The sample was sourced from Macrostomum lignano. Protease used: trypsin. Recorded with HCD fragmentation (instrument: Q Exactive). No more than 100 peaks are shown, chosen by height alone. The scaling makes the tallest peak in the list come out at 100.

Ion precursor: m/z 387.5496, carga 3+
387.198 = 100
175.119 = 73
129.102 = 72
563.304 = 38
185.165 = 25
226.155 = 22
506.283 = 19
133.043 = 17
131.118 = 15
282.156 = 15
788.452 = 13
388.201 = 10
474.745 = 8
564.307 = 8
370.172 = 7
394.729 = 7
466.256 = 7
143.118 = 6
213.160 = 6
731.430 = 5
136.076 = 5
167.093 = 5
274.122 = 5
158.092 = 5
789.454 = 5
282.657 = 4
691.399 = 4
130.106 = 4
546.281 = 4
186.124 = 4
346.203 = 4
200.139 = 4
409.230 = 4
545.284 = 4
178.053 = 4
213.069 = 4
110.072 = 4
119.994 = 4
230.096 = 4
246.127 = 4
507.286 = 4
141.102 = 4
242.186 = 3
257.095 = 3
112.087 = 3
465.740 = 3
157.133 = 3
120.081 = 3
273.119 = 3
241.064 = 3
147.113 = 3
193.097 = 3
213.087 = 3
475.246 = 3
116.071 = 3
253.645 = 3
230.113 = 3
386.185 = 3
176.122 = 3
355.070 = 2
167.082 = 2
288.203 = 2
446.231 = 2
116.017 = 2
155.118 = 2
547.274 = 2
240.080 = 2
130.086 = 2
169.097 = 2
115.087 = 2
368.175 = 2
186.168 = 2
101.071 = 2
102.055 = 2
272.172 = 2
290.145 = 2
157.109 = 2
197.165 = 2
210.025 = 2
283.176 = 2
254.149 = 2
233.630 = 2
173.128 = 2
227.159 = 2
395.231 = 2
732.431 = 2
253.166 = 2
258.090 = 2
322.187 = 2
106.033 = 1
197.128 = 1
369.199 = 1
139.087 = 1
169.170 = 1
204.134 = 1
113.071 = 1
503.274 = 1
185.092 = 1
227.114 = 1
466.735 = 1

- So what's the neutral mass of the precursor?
  Mass (neutral) 1159.627 Da, computed as (m/z − 1.00728) × 3.

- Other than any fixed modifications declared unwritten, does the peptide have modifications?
  Yes, this peptide carries carbamidomethylation on C3 and carbamidomethylation on H8.

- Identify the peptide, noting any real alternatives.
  {"VLC(cam)PKPPH(cam)R": "90%"}

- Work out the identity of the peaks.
  - 175.119: y(1)
- 369.199: y(2)
- 466.256: y(3)
- 233.630: y(3)++
- 563.304: y(4)
- 282.156: y(4)++
- 691.399: y(5)
- 346.203: y(5)++
- 788.452: y(6)
- 394.729: y(6)++
- 474.745: y(7)++
- 213.160: b(2)
- 157.109: y(1)-H2O
- 158.092: y(1)-NH3
- 546.281: y(4)-NH3
- 185.165: a(2)
- 386.185: C(cam)PK internal
- 110.072: imm. H
- 112.087: imm. R-NH3
- 133.043: imm. C(cam)
- 176.122: y(1) isotope
- 186.168: a(2) isotope
- 282.657: y(4)++ isotope
- 395.231: y(6)++ isotope
- 475.246: y(7)++ isotope
- 564.307: y(4) isotope
- 789.454: y(6) isotope

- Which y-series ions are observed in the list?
  y1, y2, y3, y4, y5, y6 and y7.

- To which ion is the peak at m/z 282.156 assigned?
  m/z 282.156 is assigned as y(4)++, that is, the last 4 residues (PPHR), charge 2+.